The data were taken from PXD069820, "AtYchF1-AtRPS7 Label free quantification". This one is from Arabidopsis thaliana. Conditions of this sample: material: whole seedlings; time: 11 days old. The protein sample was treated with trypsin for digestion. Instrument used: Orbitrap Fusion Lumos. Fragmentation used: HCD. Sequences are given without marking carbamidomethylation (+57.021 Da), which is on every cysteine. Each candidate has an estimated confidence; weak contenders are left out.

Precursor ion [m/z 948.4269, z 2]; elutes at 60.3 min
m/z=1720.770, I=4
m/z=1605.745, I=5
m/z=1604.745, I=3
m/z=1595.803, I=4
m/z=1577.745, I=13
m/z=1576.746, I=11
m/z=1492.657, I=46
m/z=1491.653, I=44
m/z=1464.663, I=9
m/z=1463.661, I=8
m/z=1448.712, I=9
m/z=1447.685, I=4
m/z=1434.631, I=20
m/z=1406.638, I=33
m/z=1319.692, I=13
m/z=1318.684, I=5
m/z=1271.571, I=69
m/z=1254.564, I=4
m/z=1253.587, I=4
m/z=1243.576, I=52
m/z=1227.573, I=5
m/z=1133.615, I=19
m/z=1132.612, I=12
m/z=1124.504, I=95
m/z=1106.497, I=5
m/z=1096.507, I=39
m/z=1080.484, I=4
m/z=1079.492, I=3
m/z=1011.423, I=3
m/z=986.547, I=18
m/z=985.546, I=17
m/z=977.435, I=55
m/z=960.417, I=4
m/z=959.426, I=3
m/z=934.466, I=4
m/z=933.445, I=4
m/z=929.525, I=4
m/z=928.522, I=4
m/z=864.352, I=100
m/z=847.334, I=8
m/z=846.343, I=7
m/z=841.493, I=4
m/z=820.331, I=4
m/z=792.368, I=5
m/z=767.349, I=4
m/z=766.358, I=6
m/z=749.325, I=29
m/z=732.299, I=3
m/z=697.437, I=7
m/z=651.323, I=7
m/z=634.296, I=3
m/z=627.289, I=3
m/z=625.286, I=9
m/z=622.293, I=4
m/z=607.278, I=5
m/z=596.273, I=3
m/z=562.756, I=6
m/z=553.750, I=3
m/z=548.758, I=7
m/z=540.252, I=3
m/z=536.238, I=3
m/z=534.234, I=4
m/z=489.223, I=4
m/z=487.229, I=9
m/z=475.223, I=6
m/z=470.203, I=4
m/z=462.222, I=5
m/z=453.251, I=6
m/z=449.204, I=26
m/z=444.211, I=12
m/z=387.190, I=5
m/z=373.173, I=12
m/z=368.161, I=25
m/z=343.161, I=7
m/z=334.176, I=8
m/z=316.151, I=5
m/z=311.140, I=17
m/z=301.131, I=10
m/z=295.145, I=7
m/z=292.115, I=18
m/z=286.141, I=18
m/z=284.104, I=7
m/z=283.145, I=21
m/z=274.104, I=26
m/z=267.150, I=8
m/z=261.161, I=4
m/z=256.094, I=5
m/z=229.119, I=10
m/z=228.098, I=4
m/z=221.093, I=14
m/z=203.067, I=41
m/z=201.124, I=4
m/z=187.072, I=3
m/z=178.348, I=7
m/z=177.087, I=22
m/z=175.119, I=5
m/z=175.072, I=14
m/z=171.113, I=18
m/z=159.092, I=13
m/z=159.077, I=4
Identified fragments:
159.08	y(2)-H2O
171.11	internal GI
175.07	internal DS-CO
177.09	y(2)
201.12	internal DL-CO
203.07	internal DS
221.09	internal YG
229.12	internal DL
261.16	internal LF
267.15	internal FF-CO
274.10	y(3)-H2O
283.15	internal FY-CO
286.14	internal GID
292.12	y(3)
295.15	internal FF
311.14	internal FY
316.15	internal IDS
334.18	internal YGI
368.16	internal FYG
373.17	internal GIDS
387.19	y(4)-H2O
444.21	y(5)-H2O
449.20	internal YGID
462.22	y(5)
470.20	b(4)-NH3
487.23	b(4)
489.22	b(8) 2+
534.23	internal DRFD
553.75	b(9)-H2O 2+
562.76	b(9) 2+
607.28	y(6)-H2O
625.29	y(6)
627.29	b(10)-H2O 2+
634.30	b(5)
732.30	b(6)-NH3
749.33	b(6)
846.34	b(7)-H2O
847.33	b(7)-NH3
864.35	b(7)
959.43	b(8)-H2O
960.42	b(8)-NH3
977.44	b(8)
1096.51	a(9)
1106.50	b(9)-H2O
1124.50	b(9)
1243.58	a(10)
1271.57	b(10)
1406.64	a(11)
1434.63	b(11)
1463.66	a(12)
1464.66	a(12) isotope
1491.65	b(12)
1492.66	b(12) isotope
1576.75	a(13)
1577.75	a(13) isotope
1604.75	b(13)
1605.75	b(13) isotope
Proposed sequence: TNDRFDDLFFYGIDSA
Reliability: 0.99
Not ruled out: none
PTMs: none
Formula: C86H118N20O29
Monoisotopic mass: 1894.8374 Da
Mass error: +1.0 ppm
Precursor neutral mass: 1894.839 Da